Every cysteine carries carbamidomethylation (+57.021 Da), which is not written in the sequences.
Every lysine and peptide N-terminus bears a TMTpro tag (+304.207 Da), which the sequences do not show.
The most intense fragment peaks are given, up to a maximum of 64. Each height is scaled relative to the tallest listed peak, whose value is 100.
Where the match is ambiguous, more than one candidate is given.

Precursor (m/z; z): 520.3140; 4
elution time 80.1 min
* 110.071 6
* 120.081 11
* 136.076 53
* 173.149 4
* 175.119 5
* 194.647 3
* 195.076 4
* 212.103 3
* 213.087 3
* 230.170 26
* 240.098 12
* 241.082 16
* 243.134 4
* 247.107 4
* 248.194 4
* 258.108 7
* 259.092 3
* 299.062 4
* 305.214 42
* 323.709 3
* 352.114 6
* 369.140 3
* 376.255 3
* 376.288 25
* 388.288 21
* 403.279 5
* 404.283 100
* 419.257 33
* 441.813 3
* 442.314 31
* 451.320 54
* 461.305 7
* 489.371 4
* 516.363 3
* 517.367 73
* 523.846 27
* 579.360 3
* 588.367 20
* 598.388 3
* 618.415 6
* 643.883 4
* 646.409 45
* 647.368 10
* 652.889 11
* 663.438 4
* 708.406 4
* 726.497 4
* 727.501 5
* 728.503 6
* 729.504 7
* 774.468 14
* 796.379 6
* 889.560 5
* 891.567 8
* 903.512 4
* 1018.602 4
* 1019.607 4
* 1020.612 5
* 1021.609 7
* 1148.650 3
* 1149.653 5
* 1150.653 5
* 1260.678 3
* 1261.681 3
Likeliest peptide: VLEQEEYKK (99%)
Modified residues: only the fixed ones; Formula: C76[13C]21H159N15[15N]6O27; Monoisotopic mass: 2077.2241 Da; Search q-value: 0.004; Peptide ends: one end was not made by the enzyme
Labelled peaks:
| m/z | ion |
|---|---|
| 451.320 | y1 |
| 442.314 | y2++ |
| 523.846 | y3++ |
| 588.367 | y4++ |
| 652.889 | y5++ |
| 404.283 | b1 |
| 517.367 | b2 |
| 646.409 | b3 |
| 774.468 | b4 |
| 903.512 | b5 |
| 579.360 | y4-H2O++ |
| 643.883 | y5-H2O++ |
| 708.406 | y6-NH3++ |
| 376.288 | a1 |
| 489.371 | a2 |
| 618.415 | a3 |
| 240.098 | internal-EQ-H2O |
| 241.082 | internal-EE-H2O |
| 243.134 | internal-LE |
| 258.108 | internal-EQ |
| 259.092 | internal-EE |
| 136.076 | immonium Y |
| 305.214 | whole tag |

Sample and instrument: The origin of the sample is Homo sapiens. Enzyme: trypsin. Recorded with HCD fragmentation (instrument: Orbitrap Exploris 480).